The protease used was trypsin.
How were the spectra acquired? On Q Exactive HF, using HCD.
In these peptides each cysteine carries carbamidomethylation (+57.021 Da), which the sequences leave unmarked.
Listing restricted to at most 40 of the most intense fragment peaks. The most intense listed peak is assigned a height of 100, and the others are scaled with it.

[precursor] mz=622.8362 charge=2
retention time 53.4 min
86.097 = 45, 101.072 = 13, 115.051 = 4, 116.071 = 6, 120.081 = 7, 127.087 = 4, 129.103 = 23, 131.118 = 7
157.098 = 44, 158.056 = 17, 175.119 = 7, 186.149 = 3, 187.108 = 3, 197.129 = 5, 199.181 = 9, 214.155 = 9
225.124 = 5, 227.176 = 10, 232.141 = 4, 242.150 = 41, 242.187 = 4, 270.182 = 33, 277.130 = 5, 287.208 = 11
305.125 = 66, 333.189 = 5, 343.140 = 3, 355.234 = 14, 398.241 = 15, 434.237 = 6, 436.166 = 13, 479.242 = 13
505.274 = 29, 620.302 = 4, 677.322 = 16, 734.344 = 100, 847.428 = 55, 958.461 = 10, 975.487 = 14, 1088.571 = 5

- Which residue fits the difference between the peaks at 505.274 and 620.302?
  Observed difference: 115.028. Matching residue: aspartate (D). Residue mass: 115.027.

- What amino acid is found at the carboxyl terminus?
  Arginine, R.

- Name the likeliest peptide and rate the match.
  - [Carbamyl]-LLQIGGDATTGR (90%)

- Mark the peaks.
  734.34: y8, 847.43: y9, 86.10: imm L/I, 157.10: b1, 242.15: int LQ, 270.18: b2, 505.27: y5, 129.10: a1, 677.32: y7, 398.24: b3, 975.49: y10, 355.23: int LQI, 101.07: imm Q, 479.24: y10-H2O 2+, 958.46: y10-NH3, 214.16: int LQ-CO, 175.12: y1, 434.24: y4, 333.19: y3, 1088.57: y11, 620.30: y6, 232.14: y2, 115.05: int GG, 242.19: a2

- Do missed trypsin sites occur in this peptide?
  It has none.

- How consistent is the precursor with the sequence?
  Calculated m/z: 622.8333; error: +4.6 ppm.

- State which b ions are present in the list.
  b1, b2 and b3.

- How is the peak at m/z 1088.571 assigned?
  The peak at m/z 1088.571 is assigned to y11, which represents the last 11 residues (LQIGGDATTGR), charge 1+.